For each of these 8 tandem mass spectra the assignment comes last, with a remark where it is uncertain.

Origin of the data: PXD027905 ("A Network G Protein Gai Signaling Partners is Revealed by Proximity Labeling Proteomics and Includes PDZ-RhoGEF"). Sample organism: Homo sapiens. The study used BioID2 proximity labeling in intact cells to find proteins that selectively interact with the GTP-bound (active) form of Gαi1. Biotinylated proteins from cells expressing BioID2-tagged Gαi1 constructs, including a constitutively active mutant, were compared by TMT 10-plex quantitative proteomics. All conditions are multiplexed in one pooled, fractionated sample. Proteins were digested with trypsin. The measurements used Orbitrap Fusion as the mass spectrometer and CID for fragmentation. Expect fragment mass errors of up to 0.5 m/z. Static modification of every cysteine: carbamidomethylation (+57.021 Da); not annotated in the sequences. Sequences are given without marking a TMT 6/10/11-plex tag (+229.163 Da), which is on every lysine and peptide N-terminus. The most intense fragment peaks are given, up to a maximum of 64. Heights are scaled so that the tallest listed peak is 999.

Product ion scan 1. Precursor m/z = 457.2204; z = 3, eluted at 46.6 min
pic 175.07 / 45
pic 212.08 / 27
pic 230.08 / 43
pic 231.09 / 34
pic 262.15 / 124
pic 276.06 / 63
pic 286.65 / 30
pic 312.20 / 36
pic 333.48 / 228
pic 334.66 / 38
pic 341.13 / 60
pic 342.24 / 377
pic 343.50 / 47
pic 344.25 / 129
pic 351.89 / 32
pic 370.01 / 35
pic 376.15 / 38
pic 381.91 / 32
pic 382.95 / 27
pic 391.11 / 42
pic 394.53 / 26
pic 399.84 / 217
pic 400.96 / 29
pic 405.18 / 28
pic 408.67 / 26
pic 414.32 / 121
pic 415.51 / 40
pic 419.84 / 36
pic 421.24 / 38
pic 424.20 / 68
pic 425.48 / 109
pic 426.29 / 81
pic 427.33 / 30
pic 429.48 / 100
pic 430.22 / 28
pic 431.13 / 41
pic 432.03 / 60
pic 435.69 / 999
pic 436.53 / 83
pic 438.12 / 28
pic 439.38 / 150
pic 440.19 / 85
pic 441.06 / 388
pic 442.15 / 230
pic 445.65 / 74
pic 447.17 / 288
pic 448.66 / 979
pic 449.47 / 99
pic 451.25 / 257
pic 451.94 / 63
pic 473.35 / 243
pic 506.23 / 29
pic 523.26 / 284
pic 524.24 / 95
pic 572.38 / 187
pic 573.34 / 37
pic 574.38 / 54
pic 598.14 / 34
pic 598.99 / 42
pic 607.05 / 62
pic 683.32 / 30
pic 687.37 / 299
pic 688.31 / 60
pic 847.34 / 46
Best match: NIDDCPNHR, probability 0.99
Precursor mass error: -1.0 ppm
Fragment assignments:
448.66	y7-H2O^2 or y7-NH3^2
342.24	y5^2
687.37	b4
523.26	y4
451.25	prec-H2O^3
399.84	y6^2
572.38	b3
439.38	b2-H2O
344.25	b1
262.15	y4^2
524.24	y4 iso1
426.29	y3
424.20	b5^2
688.31	b4 iso1
847.34	b5
175.07	y1
573.34	b3 iso1
312.20	y2
683.32	y5
427.33	y3 iso1

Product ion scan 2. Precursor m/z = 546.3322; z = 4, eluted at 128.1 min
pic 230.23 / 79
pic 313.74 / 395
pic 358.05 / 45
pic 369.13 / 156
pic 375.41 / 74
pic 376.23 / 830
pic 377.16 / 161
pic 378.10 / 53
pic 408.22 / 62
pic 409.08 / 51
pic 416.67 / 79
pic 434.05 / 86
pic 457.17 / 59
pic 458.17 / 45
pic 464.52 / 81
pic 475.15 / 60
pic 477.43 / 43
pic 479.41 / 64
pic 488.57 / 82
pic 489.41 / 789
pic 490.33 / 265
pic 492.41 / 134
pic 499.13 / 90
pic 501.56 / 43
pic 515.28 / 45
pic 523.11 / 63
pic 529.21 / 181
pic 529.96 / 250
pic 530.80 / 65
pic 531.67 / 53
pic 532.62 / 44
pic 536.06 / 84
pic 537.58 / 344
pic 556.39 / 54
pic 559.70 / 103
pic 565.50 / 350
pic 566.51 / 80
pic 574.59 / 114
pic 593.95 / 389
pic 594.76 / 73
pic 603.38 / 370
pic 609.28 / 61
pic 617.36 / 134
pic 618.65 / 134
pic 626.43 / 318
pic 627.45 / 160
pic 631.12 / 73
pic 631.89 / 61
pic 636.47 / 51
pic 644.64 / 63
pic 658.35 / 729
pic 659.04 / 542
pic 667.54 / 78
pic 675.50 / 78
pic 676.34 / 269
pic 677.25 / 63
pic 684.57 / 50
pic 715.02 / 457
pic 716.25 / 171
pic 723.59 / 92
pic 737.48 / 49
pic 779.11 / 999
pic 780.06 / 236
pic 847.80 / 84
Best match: VKELEEELQHLK, probability 0.99
Precursor mass error: +0.9 ppm
Fragment assignments:
779.11	b9^2
376.23	y1
489.41	y2
658.35	b7^2
715.02	b8^2
313.74	y3^2
593.95	b6^2
603.38	b11^3
565.50	b10^3
626.43	y3
490.33	y2 iso1
529.21	b5^2
377.16	y1 iso1
627.45	y3 iso1
499.13	y6^2
847.80	b10^2
684.57	y9^2
737.48	y4-NH3

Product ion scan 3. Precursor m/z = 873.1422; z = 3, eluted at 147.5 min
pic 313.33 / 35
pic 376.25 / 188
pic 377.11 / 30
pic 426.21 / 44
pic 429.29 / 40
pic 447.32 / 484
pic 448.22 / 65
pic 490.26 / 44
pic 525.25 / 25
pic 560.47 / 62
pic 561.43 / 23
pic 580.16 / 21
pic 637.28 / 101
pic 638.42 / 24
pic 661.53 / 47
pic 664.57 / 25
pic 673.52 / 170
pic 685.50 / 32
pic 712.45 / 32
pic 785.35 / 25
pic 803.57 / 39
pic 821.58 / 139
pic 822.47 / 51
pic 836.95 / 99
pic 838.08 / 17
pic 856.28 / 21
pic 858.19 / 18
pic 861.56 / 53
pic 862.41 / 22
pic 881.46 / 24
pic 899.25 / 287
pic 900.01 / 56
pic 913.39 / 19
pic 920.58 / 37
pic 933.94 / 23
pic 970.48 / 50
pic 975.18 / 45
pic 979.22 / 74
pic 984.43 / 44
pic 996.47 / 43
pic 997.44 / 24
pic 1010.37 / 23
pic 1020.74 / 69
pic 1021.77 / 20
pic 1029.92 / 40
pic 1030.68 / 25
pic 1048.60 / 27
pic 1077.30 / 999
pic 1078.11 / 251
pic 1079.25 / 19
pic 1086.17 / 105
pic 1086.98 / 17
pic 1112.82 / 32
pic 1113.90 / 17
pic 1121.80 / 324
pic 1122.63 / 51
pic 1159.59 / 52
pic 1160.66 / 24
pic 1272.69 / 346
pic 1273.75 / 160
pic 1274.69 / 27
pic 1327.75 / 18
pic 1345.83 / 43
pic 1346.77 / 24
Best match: FIFPFDYLPAEQVCTIAK, probability 0.99
Precursor mass error: -0.8 ppm
Fragment assignments:
1077.30	b16-H2O^2
447.32	y2
1272.69	b8
1121.80	b17^2
899.25	b13^2
376.25	y1
673.52	y10^2
1273.75	b8 iso1
821.58	y5
1086.17	b16^2
637.28	b3
448.22	y2 iso1
560.47	y3
822.47	y5 iso1
661.53	y4
490.26	b2
996.47	b6
1345.83	y10
429.29	y2-H2O
920.58	y6
685.50	b9^2
1048.60	y7
997.44	b6 iso1
881.46	b5
638.42	b3 iso1
1346.77	y10 iso1
561.43	y3 iso1

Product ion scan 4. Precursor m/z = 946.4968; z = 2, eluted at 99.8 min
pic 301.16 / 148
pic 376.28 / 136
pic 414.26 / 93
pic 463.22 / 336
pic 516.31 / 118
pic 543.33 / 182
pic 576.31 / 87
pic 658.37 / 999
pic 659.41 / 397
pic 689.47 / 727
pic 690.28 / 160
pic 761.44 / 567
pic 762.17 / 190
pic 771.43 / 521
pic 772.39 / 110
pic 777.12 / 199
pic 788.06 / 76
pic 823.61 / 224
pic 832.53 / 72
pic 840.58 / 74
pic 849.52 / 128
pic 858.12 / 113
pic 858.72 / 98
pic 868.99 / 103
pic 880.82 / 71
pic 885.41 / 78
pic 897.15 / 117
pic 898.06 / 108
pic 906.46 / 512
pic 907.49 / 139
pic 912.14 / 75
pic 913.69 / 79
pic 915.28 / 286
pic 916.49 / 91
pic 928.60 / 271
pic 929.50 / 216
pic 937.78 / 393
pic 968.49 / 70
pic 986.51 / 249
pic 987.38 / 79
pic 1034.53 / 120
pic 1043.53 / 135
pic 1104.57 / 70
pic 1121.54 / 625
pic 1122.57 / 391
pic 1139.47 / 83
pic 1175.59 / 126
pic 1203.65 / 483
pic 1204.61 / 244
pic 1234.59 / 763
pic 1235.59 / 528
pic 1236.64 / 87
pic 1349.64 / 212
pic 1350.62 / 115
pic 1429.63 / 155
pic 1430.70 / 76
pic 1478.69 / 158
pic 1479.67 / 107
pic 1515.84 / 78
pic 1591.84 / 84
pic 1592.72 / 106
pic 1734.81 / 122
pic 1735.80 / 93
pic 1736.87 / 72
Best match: AIEDISQGCPESK, probability 0.99
Precursor mass error: +1.5 ppm
Fragment assignments:
658.37	b4
1234.59	y9
689.47	y4
1121.54	y8
1235.59	y9 iso1
771.43	b5
906.46	y6
1203.65	b9
659.41	b4 iso1
937.78	prec-H2O^2
1122.57	y8 iso1
463.22	y2
986.51	b7
1204.61	b9 iso1
1349.64	y10
543.33	b3
690.28	y4 iso1
1478.69	y11
1429.63	b11
301.16	b1
907.49	y6 iso1
376.28	y1
1043.53	b8
849.52	y5
1175.59	a9
1034.53	y7
1350.62	y10 iso1
772.39	b5 iso1
1479.67	y11 iso1
414.26	b2
1591.84	y12
987.38	b7 iso1
1430.70	b11 iso1
840.58	b6-H2O
832.53	y5-NH3
968.49	b7-H2O
1104.57	y8-NH3

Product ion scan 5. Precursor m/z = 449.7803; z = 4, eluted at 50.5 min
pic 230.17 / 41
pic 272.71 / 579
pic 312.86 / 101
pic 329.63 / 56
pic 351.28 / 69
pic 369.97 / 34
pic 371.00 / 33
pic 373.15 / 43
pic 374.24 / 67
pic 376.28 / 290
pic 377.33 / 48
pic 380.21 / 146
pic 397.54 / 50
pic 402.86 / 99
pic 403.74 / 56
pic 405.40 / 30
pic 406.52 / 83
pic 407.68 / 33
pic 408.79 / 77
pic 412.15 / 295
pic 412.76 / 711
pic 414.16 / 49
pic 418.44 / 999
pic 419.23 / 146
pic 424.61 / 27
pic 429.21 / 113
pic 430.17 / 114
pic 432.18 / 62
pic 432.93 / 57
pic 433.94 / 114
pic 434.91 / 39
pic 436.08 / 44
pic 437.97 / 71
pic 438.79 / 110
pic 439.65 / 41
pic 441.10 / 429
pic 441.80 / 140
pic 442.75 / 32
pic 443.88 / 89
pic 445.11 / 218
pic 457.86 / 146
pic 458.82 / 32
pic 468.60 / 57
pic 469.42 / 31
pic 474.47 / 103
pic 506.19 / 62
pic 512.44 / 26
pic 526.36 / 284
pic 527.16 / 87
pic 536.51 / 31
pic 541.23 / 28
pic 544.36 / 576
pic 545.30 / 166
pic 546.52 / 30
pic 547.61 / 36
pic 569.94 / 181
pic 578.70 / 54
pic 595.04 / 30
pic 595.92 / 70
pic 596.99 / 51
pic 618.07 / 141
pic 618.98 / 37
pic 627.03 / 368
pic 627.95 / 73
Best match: KVVEHSNPAK, probability 0.99
Precursor mass error: -0.2 ppm
Fragment assignments:
418.44	b7^3
272.71	y3^2
544.36	y3
627.03	b7^2
376.28	y1
526.36	b5^2 or y3-H2O
569.94	b6^2
545.30	y3 iso1
457.86	b4^2
618.07	b7-H2O^2
441.80	y6^2
429.21	y2-H2O
474.47	b9^3
377.33	y1 iso1

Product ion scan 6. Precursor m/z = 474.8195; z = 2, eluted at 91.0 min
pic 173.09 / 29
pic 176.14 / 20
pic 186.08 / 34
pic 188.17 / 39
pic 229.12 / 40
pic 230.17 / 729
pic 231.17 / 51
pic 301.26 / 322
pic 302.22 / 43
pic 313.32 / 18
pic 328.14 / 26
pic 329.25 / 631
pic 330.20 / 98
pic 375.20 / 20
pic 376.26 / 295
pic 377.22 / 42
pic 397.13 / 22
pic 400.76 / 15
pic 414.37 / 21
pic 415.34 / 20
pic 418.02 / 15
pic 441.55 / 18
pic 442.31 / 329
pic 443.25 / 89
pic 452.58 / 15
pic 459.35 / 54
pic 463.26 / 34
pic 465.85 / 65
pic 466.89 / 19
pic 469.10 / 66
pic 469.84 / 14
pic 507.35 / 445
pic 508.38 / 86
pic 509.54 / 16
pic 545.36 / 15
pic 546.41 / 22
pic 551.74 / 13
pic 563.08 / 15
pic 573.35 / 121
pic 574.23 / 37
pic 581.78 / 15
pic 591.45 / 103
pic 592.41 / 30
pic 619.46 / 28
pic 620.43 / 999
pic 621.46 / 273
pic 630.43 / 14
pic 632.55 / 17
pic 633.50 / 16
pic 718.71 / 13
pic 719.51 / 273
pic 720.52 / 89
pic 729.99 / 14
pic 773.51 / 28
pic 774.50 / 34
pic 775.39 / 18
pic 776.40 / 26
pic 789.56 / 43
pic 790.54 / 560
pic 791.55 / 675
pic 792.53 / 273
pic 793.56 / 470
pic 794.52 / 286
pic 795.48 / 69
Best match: unknown

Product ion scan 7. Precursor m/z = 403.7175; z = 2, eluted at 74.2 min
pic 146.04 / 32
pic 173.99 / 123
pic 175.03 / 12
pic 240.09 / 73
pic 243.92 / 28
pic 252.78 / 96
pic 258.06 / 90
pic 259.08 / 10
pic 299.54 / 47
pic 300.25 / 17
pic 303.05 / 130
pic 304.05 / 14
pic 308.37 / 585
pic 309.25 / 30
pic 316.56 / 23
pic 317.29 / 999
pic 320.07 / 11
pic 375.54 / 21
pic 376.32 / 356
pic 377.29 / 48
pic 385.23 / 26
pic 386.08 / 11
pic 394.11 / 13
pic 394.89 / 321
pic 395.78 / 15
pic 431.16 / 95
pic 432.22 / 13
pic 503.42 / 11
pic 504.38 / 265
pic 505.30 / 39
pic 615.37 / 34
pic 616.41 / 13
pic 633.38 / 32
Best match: no confident match

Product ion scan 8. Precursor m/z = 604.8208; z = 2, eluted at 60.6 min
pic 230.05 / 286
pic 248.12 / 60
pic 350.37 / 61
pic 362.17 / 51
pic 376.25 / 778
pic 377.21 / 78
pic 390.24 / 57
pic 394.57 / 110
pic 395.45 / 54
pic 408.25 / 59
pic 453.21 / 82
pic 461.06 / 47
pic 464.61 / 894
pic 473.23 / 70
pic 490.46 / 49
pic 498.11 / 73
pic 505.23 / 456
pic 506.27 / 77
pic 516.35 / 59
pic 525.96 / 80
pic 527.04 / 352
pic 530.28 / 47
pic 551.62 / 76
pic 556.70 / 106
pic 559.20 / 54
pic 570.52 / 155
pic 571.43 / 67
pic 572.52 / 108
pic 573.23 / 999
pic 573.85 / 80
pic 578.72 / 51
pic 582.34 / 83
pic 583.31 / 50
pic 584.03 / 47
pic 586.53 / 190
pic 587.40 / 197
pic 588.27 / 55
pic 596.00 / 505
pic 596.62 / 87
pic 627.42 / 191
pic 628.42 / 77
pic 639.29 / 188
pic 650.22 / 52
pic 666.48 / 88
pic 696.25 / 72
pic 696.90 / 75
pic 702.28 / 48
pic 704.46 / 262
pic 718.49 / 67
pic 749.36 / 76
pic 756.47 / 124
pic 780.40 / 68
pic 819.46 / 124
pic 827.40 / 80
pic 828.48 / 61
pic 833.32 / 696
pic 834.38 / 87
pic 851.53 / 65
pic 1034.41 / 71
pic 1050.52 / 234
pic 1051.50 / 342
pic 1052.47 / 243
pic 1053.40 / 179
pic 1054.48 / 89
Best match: unknown